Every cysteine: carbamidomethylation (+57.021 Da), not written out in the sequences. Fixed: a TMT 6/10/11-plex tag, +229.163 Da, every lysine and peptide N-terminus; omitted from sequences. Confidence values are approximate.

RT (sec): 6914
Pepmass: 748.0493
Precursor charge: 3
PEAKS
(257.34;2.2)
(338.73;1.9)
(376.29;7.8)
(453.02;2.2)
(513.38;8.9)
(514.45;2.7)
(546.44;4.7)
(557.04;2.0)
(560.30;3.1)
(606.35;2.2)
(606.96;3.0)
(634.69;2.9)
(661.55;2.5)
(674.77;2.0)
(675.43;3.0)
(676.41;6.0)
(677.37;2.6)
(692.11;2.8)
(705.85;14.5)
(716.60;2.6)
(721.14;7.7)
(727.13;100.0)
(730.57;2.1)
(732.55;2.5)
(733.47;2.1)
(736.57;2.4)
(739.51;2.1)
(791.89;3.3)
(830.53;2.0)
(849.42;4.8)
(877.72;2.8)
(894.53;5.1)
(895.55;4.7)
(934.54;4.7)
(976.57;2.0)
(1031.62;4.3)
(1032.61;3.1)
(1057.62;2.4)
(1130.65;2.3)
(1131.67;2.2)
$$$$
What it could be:
#1 VM(+15.99)LM(+15.99)ASPSMEDLYHK, 90%
Chemical formula: C92[13C]8H162N20[15N]2O29S3
Precursor error: +0.5 ppm
Cleavages seen: 6 of 14
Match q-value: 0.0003
Taxon: Homo sapiens
Measured neutral mass: 2241.126 Da
Order taken from the database: V1-M4, A5-S6, P7-D11
Identified fragments: 257.34 [y2++], 376.29 [y1], 513.38 [y2], 514.45 [y2 13C], 676.41 [y3], 677.37 [y3 13C], 727.13 [b11++], 736.57 [b4], 894.53 [b6]

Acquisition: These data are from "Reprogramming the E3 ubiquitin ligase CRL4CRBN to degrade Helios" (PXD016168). The sample comes from Homo sapiens. Sample conditions: run type: fraction series; strain: Jurkat; material: cells; health: T-cell acute lymphoblastic leukemia cell line; time: 4 hours; tmt channels: vehicle (DMSO) x3, ALV1 1 µM, ALV2 1 µM; fraction: 22. Protease for the digest: trypsin. Recorded with CID fragmentation (instrument: Orbitrap Fusion Lumos). Fragment tolerance: 0.5 m/z.